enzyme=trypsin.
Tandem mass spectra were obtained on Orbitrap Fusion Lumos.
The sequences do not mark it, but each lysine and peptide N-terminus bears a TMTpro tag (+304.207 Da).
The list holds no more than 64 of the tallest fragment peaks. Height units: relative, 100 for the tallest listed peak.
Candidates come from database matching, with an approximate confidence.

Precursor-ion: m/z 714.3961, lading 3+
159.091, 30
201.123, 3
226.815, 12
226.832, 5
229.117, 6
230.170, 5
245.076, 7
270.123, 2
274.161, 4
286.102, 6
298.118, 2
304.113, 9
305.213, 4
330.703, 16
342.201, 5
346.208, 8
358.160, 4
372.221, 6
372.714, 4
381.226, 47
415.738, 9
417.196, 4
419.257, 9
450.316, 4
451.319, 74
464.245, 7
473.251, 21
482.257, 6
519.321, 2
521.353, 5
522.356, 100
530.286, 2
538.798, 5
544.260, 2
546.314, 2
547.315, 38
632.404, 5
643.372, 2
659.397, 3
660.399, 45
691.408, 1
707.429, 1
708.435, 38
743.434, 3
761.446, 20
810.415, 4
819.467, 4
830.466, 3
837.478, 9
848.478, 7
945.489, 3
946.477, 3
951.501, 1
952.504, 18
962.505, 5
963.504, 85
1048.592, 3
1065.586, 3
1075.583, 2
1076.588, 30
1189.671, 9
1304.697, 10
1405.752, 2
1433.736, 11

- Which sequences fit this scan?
  NQLTSDLLDEWAK (99%)

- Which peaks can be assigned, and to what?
  159.091 immonium W, 201.123 DL-CO internal, 229.117 DL internal, 245.076 DE internal, 286.102 TSD-H2O internal, 304.113 TSD internal, 305.213 cleaved tag, 342.201 DLL internal, 346.208 y(3)-NH3^2, 358.160 LDE internal, 417.196 LTSD internal, 419.257 b(1), 451.319 y(1), 519.321 a(2), 522.356 y(2), 530.286 b(2)-NH3, 547.315 b(2), 632.404 a(3), 643.372 b(3)-NH3, 660.399 b(3), 691.408 y(3)-NH3, 708.435 y(3), 743.434 b(4)-H2O, 761.446 b(4), 819.467 y(4)-H2O, 830.466 b(5)-H2O, 837.478 y(4), 848.478 b(5), 945.489 b(6)-H2O, 946.477 b(6)-NH3, 952.504 y(5), 963.504 b(6), 1048.592 a(7), 1065.586 y(6), 1076.588 b(7), 1189.671 b(8), 1304.697 b(9), 1405.752 a(10), 1433.736 b(10)